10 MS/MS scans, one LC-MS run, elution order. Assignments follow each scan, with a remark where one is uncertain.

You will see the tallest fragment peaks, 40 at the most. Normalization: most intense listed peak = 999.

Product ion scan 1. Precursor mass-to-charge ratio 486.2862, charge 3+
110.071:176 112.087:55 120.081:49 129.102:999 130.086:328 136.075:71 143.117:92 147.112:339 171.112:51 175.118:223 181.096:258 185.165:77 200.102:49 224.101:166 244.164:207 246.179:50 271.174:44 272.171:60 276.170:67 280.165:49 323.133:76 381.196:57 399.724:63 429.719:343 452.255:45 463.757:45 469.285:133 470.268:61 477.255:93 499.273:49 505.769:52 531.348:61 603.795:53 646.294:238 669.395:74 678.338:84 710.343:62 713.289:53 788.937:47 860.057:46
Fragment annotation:
m/z 147.11: y1 +K
m/z 246.18: y2 +V
m/z 531.35: y5 +TIA
m/z 669.40: b6
m/z 399.72: b7^2+ +E
m/z 463.76: b8^2+ +Q
m/z 129.10: y1-18
m/z 130.09: y1-17
m/z 505.77: b9-17^2+
m/z 185.17: a2
m/z 112.09: immonium R-17
Putative peptide: VLRDGKEQTIAVK
Match probability: 0.90
Alternative assignments: none

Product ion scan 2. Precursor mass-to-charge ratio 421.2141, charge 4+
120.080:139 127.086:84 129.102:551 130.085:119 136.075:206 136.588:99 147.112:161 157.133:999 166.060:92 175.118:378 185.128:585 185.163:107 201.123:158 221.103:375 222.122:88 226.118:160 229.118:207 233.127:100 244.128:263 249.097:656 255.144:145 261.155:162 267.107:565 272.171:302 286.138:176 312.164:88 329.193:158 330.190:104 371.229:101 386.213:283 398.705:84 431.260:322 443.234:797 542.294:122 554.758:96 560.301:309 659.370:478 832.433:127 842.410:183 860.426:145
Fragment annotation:
m/z 175.12: y1 +R
m/z 272.17: y2 +P
m/z 136.59: y2^2+
m/z 329.19: y3 +G
m/z 386.21: y4 +G
m/z 443.23: y5 +G
m/z 222.12: y5^2+
m/z 267.11: b2 +EH
m/z 255.14: y2-17
m/z 312.16: y3-17
m/z 249.10: b2-18
m/z 554.76: b10-18^2+
m/z 136.08: immonium Y
Putative peptide: EHPYGTSRPTIGGGPR
Match probability: 0.90
Alternative assignments: none

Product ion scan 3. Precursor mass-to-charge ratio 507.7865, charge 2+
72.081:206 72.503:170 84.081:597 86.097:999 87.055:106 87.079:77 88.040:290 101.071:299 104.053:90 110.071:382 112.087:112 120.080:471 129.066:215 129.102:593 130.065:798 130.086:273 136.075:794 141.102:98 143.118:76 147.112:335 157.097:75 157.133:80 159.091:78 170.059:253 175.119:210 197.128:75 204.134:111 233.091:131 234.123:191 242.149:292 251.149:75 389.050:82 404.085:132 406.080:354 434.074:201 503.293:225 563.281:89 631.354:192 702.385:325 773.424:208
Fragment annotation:
m/z 175.12: y1 +R
m/z 503.29: y5
m/z 631.35: y6 +Q
m/z 702.39: y7 +A
m/z 773.42: y8 +A
m/z 129.07: b2 +AG
m/z 242.15: b3 +L
m/z 101.07: a2
m/z 86.10: immonium L/I
m/z 112.09: immonium R-17
Putative peptide: AGLAAQSGALR
Match probability: 0.99
Alternative assignments: none

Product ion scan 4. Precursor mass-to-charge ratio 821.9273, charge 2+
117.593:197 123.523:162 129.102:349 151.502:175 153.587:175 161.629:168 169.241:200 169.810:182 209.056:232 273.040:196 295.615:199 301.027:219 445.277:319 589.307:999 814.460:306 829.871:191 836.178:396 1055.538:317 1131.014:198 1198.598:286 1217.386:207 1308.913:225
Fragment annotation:
m/z 445.28: y4
m/z 589.31: b5
m/z 814.46: b7 +PK
m/z 1198.60: b11
m/z 129.10: y1-18
Putative peptide: AVFRDPKGPDDGQLK
Match probability: 0.60
Alternative assignments: none

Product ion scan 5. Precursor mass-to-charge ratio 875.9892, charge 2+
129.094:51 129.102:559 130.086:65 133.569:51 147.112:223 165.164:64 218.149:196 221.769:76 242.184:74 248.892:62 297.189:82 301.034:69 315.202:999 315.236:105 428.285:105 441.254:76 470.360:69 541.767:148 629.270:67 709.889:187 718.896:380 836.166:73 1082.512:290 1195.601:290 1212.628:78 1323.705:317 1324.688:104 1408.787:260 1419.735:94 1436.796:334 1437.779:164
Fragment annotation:
m/z 147.11: y1 +K
m/z 218.15: y2 +A
m/z 315.20: y3 +P
m/z 428.29: y4 +I
m/z 441.25: b4
m/z 1082.51: b10
m/z 541.77: b10^2+
m/z 1195.60: b11 +I
m/z 1323.71: b12 +K
m/z 1436.80: b13 +I
m/z 718.90: b13^2+
m/z 129.10: y1-18
m/z 130.09: y1-17
m/z 297.19: y3-18
m/z 1419.74: b13-17
m/z 709.89: b13-18^2+
m/z 1408.79: a13
m/z 242.18: int. IK
Putative peptide: IGRNPQTGEEIKIPAK
Match probability: 0.90
Alternative assignments: none

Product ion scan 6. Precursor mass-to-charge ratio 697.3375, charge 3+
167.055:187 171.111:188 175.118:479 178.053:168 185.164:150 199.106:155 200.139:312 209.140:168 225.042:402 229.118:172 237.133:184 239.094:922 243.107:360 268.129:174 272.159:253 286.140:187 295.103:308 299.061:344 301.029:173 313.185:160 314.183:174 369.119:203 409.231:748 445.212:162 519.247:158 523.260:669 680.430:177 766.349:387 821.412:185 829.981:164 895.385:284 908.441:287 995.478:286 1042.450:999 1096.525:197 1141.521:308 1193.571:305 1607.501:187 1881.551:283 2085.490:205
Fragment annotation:
m/z 175.12: y1 +R
m/z 523.26: y4 +SNF
m/z 766.35: y6 +QD
m/z 895.39: y7 +E
m/z 1042.45: y8 +F
m/z 1141.52: y9 +V
m/z 200.14: b2 +AK
m/z 314.18: b3 +N
Putative peptide: AKNQVEAAHVFEQDSNFR
Match probability: 0.90
Alternative assignments: none

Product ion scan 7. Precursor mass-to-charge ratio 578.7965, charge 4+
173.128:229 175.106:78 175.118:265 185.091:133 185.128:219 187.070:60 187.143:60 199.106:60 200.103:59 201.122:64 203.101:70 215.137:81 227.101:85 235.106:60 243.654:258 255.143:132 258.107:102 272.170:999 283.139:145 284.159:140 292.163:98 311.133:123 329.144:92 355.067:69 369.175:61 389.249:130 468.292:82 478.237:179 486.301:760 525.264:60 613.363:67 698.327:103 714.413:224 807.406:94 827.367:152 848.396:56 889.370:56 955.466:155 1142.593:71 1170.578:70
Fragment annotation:
m/z 175.12: y1 +R
m/z 389.25: y3 +TL
m/z 486.30: y4 +P
m/z 243.65: y4^2+
m/z 1142.59: y10
m/z 203.10: b2 +TT
m/z 1170.58: b10
m/z 468.29: y4-18
m/z 185.09: b2-18
m/z 284.16: b3-18
m/z 848.40: b15-18^2+
m/z 175.11: a2
Putative peptide: TTVYKVDPEHPESETLPTLR
Match probability: 0.90
Alternative assignments: none
Likely interfering peptide: EGAAITILDPR (2+), giving b2 187.07, b3 258.11, y2 272.17, b4 329.14, y5 613.36, y6 714.41

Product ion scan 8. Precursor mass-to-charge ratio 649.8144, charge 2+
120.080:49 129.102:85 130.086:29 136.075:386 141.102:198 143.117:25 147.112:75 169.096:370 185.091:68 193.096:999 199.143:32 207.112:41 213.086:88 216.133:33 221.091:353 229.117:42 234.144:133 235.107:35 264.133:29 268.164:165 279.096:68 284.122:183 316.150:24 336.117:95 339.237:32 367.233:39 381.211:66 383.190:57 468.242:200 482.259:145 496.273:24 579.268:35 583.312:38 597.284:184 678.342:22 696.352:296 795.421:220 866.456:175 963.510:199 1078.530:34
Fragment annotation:
m/z 147.11: y1 +K
m/z 234.14: y2 +S
m/z 381.21: y3 +F
m/z 468.24: y4 +S
m/z 597.28: y5 +E
m/z 696.35: y6 +V
m/z 795.42: y7 +V
m/z 866.46: y8 +A
m/z 963.51: y9 +P
m/z 482.26: y9^2+
m/z 1078.53: y10 +D
m/z 221.09: b2 +GY
m/z 336.12: b3 +D
m/z 129.10: y1-18
m/z 130.09: y1-17
m/z 216.13: y2-18
m/z 678.34: y6-18
m/z 193.10: a2
m/z 141.10: int. PA-28
m/z 169.10: int. PA
m/z 185.09: int. DP-28
m/z 199.14: int. VV
m/z 207.11: int. SF-28
m/z 213.09: int. DP
m/z 229.12: int. VE
m/z 235.11: int. SF
m/z 268.16: int. PAV
m/z 279.10: int. YD
m/z 284.12: int. DPA
m/z 316.15: int. VES
m/z 367.23: int. PAVV
m/z 383.19: int. DPAV
m/z 496.27: int. PAVVE
m/z 120.08: immonium F
m/z 136.08: immonium Y
Putative peptide: GYDPAVVESFSK
Match probability: 0.99
Alternative assignments: none

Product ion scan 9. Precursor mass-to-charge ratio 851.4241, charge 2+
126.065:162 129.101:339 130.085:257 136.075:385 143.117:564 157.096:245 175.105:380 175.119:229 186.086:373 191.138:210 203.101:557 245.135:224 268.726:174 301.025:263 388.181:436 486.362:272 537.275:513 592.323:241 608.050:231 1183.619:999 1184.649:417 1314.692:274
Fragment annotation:
m/z 486.36: y4
m/z 1183.62: y12
m/z 592.32: y12^2+
m/z 1314.69: y13 +M
m/z 203.10: b2 +TT
m/z 388.18: b4 +GQ
m/z 129.10: y1-18
m/z 130.09: y1-17
m/z 175.11: a2
m/z 186.09: int. GQ
Putative peptide: TTGQMPNAGDAGDILIK
Match probability: 0.90
Alternative assignments: none

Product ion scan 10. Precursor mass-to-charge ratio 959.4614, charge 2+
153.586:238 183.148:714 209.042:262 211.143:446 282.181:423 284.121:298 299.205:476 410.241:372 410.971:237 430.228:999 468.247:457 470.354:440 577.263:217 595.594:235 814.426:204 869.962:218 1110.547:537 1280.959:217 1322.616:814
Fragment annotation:
m/z 430.23: y4
m/z 1110.55: y10
m/z 1322.62: y12 +PD
m/z 284.12: b3 +GEP
m/z 468.25: b5 +LA
m/z 282.18: int. PLA
m/z 410.24: int. PLAQ
Putative peptide: GEPLAQPDPATFYTPGEK
Match probability: 0.90
Alternative assignments: none

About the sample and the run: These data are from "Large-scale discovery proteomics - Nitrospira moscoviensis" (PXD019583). Species sampled: Nitrospira moscoviensis. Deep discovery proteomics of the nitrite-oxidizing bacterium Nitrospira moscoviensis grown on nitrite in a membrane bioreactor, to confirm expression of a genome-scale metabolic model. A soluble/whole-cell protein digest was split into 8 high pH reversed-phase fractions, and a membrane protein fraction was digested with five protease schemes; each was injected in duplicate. Sample conditions: run type: fraction series; strain: M-1; genome: NZ_CP011801.1; material: cells; medium: NOB mineral salts medium with nitrite; setting: membrane bioreactor, steady state; extract: soluble protein fraction, high pH reversed-phase fractionated; fraction: high pH fraction 3. Protease for the digest: trypsin. Mass spectrometer: Q Exactive.